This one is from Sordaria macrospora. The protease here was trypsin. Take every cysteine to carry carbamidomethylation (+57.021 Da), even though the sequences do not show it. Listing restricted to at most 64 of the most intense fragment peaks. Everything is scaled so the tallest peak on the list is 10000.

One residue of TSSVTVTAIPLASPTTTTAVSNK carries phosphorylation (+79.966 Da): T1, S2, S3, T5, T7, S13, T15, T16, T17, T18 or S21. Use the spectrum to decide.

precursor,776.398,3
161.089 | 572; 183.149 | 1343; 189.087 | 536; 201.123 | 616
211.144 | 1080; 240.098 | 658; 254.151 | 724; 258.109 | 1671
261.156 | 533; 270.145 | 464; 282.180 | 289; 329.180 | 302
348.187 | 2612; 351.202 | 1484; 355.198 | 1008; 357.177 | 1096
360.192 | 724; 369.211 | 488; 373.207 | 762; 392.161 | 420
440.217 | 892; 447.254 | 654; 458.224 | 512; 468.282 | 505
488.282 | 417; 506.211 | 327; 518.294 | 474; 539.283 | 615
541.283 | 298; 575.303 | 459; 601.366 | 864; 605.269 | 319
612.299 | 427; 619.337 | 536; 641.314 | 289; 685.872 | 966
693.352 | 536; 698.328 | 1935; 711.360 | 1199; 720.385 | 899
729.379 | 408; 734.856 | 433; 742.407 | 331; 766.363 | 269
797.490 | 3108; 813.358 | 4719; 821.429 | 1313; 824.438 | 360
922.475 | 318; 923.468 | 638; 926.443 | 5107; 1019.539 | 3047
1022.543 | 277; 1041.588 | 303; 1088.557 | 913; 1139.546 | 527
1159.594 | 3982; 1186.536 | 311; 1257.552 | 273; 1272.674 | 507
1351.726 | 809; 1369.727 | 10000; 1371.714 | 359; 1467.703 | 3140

The position is S13, as in TSSVTVTAIPLAS[+79.9663]PTTTTAVSNK. Looking at y9 at 922.475 and y10 at 1019.539, the match is with S13, not with T15. The ion evidence from y8 at 821.429, y9 at 922.475 and y10 at 1019.539 matches a modified S13 and not a modification on T16. y7 at 720.385, y8 at 821.429 and y10 at 1019.539 can be explained by S13 but not by T17.

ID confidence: secure
Labelled peaks:
- y2, 261.156
- y3, 348.187
- y4, 447.254
- y5, 518.294
- y6, 619.337
- y7, 720.385
- y8, 821.429
- y9, 922.475
- y10, 1019.539
- y11, 1186.536
- y12, 1257.552
- y14, 1467.703
- b2, 189.087
- b6, 575.303
- y11-98, 1088.557
- y12-98, 1159.594
- y13-98, 1272.674
- y14-98, 1369.727
- b3-18, 258.109
- b4-18, 357.177
- b5-18, 458.224
- b8-18, 729.379
- a2, 161.089
- int IP-28, 183.149
- int VT, 201.123
- int IP, 211.144
- int AIP, 282.180
- int TVTA, 373.207